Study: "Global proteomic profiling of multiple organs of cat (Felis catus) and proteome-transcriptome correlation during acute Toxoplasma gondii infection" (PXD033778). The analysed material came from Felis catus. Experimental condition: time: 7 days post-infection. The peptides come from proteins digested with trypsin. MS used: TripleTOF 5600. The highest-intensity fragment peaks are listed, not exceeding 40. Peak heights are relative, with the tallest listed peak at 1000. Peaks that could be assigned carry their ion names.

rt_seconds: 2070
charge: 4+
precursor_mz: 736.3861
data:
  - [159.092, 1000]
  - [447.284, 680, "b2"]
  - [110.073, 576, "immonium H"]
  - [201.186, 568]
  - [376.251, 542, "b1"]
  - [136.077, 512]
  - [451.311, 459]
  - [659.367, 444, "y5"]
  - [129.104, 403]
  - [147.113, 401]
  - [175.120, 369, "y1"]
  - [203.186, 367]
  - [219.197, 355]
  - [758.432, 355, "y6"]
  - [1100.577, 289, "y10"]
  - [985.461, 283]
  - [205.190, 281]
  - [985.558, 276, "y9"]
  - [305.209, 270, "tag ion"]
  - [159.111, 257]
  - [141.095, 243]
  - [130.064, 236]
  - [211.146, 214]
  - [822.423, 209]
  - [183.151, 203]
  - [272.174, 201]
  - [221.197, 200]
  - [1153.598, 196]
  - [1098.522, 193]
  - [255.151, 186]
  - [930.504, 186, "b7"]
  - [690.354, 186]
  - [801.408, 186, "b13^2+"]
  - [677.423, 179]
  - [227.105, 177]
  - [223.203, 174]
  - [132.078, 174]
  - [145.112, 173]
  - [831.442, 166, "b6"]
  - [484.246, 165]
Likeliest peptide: (itraq8)-AAPGTEVHSFTQAQLDGGLVLFSHR
How sure: high
Formula: C124[13C]7H204N37[15N]O39
Calculated monoisotopic mass: 2941.5353 Da
Bond coverage: 10 of 24
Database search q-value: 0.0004
Protein's organism: Felis catus